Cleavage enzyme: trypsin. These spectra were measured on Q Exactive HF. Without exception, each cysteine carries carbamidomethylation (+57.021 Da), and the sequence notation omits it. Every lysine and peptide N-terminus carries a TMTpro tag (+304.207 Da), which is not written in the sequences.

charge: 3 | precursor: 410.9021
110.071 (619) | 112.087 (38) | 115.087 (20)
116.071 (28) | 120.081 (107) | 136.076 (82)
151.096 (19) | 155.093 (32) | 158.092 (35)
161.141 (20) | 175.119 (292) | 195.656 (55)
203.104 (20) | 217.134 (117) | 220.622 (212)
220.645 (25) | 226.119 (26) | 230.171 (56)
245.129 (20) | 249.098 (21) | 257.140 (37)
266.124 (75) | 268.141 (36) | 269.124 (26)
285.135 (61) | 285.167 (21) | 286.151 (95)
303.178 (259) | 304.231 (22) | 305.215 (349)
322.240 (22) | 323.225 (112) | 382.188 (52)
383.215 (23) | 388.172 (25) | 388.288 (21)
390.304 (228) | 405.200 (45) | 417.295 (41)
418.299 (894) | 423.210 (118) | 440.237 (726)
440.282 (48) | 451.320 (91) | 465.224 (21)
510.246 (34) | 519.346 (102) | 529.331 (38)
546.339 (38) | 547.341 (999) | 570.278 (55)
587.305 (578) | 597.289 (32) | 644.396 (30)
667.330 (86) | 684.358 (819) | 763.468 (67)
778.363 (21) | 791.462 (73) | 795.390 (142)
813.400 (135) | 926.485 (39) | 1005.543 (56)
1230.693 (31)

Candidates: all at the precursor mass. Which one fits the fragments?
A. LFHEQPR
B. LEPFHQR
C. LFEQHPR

The answer is B, LEPFHQR. Matching b and y ions: 3 for A, 11 for B and 3 for C.

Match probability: 99%
Peak identities: 110.071: imm. H, 112.087: imm. R-NH3, 120.081: imm. F, 158.092: y1-NH3, 175.119: y1, 217.134: int(PF-CO), 220.622: y3²⁺, 245.129: int(PF), 257.140: int(FH-CO), 266.124: int(HQ), 285.135: int(FH), 285.167: y2-H2O, 286.151: y2-NH3, 303.178: y2, 305.215: whole tag, 382.188: int(PFH), 390.304: a1, 418.299: b1, 423.210: y3-NH3, 440.237: y3, 510.246: int(PFHQ), 519.346: a2, 529.331: b2-H2O, 547.341: b2, 570.278: y4-NH3, 587.305: y4, 644.396: b3, 667.330: y5-NH3, 684.358: y5, 763.468: a4, 791.462: b4, 795.390: y6-H2O, 813.400: y6, 1230.693: prec